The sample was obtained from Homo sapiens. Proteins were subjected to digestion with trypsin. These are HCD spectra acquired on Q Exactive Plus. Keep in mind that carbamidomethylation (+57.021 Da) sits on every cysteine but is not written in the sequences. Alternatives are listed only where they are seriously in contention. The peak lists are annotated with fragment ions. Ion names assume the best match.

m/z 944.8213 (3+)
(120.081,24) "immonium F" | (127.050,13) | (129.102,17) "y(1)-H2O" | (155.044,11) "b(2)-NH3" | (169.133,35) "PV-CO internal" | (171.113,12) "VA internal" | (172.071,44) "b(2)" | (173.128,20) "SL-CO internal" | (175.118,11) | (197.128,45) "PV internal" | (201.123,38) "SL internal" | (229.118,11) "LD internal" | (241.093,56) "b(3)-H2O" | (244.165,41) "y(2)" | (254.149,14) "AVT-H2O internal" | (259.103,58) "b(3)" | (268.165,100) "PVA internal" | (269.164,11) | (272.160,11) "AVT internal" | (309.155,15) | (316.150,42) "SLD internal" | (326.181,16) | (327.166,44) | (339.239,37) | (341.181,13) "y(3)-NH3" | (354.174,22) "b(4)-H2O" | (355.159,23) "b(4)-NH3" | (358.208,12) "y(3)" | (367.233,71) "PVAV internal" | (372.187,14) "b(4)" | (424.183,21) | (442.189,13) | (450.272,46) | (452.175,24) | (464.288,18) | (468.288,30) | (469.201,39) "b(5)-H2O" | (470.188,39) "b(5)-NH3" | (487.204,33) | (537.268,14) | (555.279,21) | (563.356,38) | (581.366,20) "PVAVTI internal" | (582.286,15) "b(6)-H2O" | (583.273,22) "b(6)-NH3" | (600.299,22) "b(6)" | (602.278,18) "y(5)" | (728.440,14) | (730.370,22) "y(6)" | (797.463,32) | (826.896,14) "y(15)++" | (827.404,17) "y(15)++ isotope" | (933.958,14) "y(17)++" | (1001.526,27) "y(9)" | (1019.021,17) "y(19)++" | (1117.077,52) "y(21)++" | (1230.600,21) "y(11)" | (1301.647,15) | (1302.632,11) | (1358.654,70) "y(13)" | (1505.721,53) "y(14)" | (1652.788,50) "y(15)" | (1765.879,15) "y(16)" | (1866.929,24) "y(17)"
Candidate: GNSLDIPVAVTIFFGANDSALKDENPK 99%
PTMs: none; Chemical formula: C126H198N32O42; Precursor error: +2.8 ppm; Share of listed intensity explained: 73%; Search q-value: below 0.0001; From protein: Isoamyl acetate-hydrolyzing esterase 1 homolog (IAH1, Q2TAA2); Location: 73-99; Precursor neutral mass: 2831.442 Da; Stretches of unproven order: G1-N2, D5-I6, P7-V8, A9-V10, G15-A16, N17-D18, S19-L21, D23-E24, P26-K27